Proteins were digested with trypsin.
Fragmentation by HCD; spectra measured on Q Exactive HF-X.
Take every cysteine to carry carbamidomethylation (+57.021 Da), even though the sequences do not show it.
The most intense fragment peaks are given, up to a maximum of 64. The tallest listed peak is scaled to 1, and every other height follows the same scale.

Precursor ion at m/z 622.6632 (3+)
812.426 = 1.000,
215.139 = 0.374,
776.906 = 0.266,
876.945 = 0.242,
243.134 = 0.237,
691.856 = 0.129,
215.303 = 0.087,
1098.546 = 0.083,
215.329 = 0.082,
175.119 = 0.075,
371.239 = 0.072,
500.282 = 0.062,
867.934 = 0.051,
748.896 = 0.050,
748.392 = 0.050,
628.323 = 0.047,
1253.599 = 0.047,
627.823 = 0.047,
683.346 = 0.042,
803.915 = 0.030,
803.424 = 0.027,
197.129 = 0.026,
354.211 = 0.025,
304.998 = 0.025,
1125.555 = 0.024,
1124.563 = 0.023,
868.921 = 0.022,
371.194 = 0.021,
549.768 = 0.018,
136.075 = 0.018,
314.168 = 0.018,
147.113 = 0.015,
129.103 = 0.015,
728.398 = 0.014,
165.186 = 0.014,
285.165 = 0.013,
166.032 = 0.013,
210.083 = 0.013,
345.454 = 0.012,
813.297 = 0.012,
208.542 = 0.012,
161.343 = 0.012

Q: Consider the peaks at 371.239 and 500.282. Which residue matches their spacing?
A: The two peaks differ by 129.043; this matches glutamate (E), residue mass 129.043.

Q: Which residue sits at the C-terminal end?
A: Arginine, written R.

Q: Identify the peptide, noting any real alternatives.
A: LEAGIQRPGSEVEEPVR
Estimated probability: 0.99

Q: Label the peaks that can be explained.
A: y1 (175.12) | y3 (371.24) | y4 (500.28) | y6 (728.40) | y10 (1098.55) | y10 2+ (549.77) | y11 2+ (627.82) | y12 2+ (691.86) | y13 2+ (748.39) | y14 2+ (776.91) | y15 2+ (812.43) | y16 2+ (876.95) | b2 (243.13) | b3 (314.17) | b4 (371.19) | y3-NH3 (354.21) | y12-NH3 2+ (683.35) | y15-H2O 2+ (803.42) | y15-NH3 2+ (803.92) | y16-H2O 2+ (867.93) | a2 (215.14) | int. PV (197.13) | int. QR (285.17) | y11 2+ isotope (628.32) | y13 2+ isotope (748.90)